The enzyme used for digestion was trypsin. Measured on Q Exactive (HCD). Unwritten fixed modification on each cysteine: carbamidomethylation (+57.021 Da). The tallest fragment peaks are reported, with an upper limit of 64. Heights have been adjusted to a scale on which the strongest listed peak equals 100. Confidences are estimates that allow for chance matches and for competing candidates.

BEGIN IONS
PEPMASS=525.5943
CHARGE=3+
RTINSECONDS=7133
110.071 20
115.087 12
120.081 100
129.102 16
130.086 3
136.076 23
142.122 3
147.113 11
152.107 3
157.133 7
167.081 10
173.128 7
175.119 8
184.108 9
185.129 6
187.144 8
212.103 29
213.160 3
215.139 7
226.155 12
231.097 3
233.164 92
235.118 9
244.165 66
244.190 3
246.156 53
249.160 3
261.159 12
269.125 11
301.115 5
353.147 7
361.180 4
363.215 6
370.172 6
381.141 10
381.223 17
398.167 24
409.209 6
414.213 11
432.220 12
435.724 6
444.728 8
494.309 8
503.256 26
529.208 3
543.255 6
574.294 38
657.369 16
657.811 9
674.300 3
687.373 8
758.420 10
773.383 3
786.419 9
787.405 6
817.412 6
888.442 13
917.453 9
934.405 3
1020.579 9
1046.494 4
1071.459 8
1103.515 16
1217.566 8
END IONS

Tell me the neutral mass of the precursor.
1573.761 Da, found by subtracting 1.00728 from the m/z and multiplying the difference by 3.

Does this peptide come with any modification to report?
No, there is none to report.

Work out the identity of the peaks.
* 110.071 = imm(H)
* 120.081 = imm(F)
* 129.102 = y1-H2O
* 130.086 = y1-NH3
* 136.076 = imm(Y)
* 147.113 = y1
* 184.108 = internal PN-CO
* 212.103 = internal PN
* 226.155 = y2-H2O
* 233.164 = a2
* 235.118 = internal HP
* 244.165 = y2
* 261.159 = b2
* 269.125 = internal PNG
* 301.115 = internal NGE
* 363.215 = y3-H2O
* 381.223 = y3
* 398.167 = internal PNGE
* 414.213 = internal YLH
* 494.309 = y4
* 529.208 = internal PNGEM
* 543.255 = y9-H2O^2
* 657.369 = y5
* 657.811 = y11^2
* 786.419 = y6
* 917.453 = y7
* 1046.494 = y8
* 1103.515 = y9
* 1217.566 = y10

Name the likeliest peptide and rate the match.
IFPNGEMEYLHPK
Est. probability: 99%

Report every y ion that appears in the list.
y1, y2, y3, y4, y5, y6, y7, y8, y9, y10 and y11.